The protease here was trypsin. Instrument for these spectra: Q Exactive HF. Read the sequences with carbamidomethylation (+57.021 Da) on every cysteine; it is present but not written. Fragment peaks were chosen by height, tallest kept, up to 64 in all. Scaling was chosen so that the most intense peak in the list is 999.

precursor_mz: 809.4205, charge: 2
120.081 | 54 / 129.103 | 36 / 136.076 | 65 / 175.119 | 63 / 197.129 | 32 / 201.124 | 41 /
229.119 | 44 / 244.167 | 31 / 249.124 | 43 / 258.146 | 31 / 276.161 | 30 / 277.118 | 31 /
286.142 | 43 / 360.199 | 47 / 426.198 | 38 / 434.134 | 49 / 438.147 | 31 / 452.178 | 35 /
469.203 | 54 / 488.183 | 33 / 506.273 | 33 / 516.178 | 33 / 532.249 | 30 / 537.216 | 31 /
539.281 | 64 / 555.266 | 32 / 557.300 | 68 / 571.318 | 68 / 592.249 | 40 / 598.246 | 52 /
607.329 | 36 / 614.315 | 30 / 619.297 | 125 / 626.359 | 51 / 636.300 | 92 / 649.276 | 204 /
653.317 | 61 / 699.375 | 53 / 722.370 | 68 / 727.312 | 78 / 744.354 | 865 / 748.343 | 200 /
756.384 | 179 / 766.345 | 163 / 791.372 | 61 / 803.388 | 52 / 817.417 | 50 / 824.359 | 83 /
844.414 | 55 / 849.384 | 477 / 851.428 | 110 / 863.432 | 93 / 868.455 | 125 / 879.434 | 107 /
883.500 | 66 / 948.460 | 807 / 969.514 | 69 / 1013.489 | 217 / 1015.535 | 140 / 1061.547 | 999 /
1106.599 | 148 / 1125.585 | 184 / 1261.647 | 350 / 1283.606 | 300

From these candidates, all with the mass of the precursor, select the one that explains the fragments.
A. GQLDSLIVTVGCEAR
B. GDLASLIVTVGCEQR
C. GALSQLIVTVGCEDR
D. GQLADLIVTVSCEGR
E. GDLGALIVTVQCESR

Best fit: B

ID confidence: almost certain, 99%
Fragment assignments:
y(1) 175.119
SL internal 201.124
DL internal 229.119
a(3) 258.146
b(3) 286.142
b(5)-18 426.198
b(6)-18 539.281
b(6) 557.300
y(4) 592.249
y(5) 649.276
y(6) 748.343
y(7) 849.384
y(8) 948.460
y(9) 1061.547
y(11) 1261.647